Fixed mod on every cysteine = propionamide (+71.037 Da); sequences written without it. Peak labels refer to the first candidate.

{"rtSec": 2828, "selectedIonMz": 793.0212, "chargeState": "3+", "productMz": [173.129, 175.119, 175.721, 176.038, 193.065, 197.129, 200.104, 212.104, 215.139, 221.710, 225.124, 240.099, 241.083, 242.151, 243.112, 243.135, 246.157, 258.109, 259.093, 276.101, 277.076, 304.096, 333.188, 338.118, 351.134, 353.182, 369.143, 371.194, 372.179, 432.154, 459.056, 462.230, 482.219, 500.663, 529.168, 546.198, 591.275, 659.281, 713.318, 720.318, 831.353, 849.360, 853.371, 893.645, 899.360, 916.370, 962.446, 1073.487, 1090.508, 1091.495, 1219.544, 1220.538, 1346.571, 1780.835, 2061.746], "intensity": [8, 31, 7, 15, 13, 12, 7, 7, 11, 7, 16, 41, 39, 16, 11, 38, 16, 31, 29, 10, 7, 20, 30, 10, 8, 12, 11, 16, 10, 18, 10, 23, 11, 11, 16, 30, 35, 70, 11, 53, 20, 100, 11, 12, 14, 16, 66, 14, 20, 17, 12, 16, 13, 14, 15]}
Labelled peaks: 849.360 (y7); 659.281 (b5); 962.446 (y8); 720.318 (y6); 240.099 (b2-CH4SO); 241.083 (internal EE-H2O); 243.135 (internal EL); 591.275 (y5); 175.119 (y1); 258.109 (internal QE); 546.198 (b4); 333.188 (y3); 259.093 (internal EE); 462.230 (y4); 304.096 (b2); 1090.508 (y9); 831.353 (y7-H2O); 432.154 (b3); 529.168 (b4-NH3); 242.151 (internal IQ); 371.194 (internal IQE); 1220.538 (y10 isotope); 246.157 (y2); 225.124 (internal EL-H2O); 176.038 (b1); 899.360 (b7-NH3); 1073.487 (y9-NH3); 1219.544 (y10); 353.182 (internal IQE-H2O); 215.139 (internal EL-CO); 372.179 (internal ELE); 276.101 (a2)
Possible sequences:
#1 [+27.9949]-M[+15.9949]QQNIQELEEQLEEEESAR, probability 0.90
Elemental formula: C95H153N27O42S; Calculated mass: 2376.0387 Da; Mass error: +1.3 ppm; Share of listed intensity explained: 78%; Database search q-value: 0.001; Order not fixed by the main ion series: Q6-E9

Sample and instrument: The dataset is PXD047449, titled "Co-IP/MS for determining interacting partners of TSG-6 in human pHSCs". Organism(s): Homo sapiens. Conditions of this sample: material: primary hepatic stellate cells; treatment: vehicle (PBS); time: 1 h; extract: anti-His tag co-immunoprecipitation. enzyme=trypsin. These are HCD spectra acquired on Orbitrap Fusion.